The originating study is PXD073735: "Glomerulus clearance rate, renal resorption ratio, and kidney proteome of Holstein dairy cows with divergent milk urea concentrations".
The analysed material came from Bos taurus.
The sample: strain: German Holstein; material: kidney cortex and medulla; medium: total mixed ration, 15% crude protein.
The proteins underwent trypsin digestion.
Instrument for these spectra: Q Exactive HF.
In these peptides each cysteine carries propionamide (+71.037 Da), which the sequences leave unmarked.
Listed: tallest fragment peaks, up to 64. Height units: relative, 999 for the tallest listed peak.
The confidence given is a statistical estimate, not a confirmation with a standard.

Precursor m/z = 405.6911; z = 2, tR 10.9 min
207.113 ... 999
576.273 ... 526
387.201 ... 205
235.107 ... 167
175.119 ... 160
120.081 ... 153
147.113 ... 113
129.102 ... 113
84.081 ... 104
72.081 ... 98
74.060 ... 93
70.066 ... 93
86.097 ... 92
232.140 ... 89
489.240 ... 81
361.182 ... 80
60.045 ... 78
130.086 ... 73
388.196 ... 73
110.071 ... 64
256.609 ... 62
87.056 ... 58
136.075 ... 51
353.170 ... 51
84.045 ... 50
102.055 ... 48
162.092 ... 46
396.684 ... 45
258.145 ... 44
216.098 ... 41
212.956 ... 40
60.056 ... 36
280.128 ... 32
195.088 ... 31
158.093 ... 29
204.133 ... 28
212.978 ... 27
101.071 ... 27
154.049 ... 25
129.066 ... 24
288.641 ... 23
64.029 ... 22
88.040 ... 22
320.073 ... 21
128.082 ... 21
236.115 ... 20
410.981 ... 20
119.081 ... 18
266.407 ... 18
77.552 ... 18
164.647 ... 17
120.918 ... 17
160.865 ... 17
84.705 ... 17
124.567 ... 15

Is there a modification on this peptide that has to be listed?
Modifications to report: none.

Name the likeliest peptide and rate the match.
SFSQEGR (0.98)

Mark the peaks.
175.119 y1 | 232.140 y2 | 361.182 y3 | 489.240 y4 | 576.273 y5 | 288.641 y5²⁺ | 235.107 b2 | 158.093 y1-NH3 | 280.128 y5-NH3²⁺ | 353.170 y6-H2O²⁺ | 60.045 a1 | 207.113 a2 | 396.684 precursor-H2O²⁺ | 216.098 internal SQ | 84.045 E-H2O immonium | 101.071 Q immonium | 102.055 E immonium | 120.081 F immonium

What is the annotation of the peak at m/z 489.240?
The peak at m/z 489.240 comes from y4, that is, the last 4 residues (QEGR), charge 1+.